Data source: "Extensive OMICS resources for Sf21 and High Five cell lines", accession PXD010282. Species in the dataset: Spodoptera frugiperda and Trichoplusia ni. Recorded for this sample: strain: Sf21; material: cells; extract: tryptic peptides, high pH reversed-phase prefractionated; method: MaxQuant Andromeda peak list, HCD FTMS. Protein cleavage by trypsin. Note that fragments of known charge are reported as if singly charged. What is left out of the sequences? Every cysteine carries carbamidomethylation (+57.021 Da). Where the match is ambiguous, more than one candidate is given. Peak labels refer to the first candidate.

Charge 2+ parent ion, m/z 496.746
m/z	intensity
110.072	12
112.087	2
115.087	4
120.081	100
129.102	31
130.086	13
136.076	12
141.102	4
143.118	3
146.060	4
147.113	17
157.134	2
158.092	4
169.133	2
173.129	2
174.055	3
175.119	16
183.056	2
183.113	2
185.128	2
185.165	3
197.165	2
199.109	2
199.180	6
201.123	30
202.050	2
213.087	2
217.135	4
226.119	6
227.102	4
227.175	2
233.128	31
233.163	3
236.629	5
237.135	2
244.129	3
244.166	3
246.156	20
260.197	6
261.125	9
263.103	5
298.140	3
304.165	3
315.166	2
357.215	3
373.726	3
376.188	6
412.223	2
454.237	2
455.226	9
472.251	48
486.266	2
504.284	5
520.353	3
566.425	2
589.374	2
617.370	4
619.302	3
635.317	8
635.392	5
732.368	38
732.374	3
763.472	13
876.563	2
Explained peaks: {"112.087": "Imm-R-NH3", "120.081": "Imm-F", "136.076": "Imm-Y", "158.092": "y1-NH3", "175.119": "y1", "199.109": "PE-CO internal", "227.102": "PE internal", "233.128": "a2", "236.629": "y4^2+", "246.156": "y2", "261.125": "b2", "298.140": "PEA internal", "454.237": "y4-H2O", "455.226": "y4-NH3", "472.251": "y4", "635.317": "y5", "732.368": "y6"}
Candidates, best first:
#1 (+42.01)-AFPYPEAR (prob. 99%)
Modified residues: acetylation on the N-terminus
Explained intensity: 56%
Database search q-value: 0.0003
Order taken from the database: A1-F2, P5-E6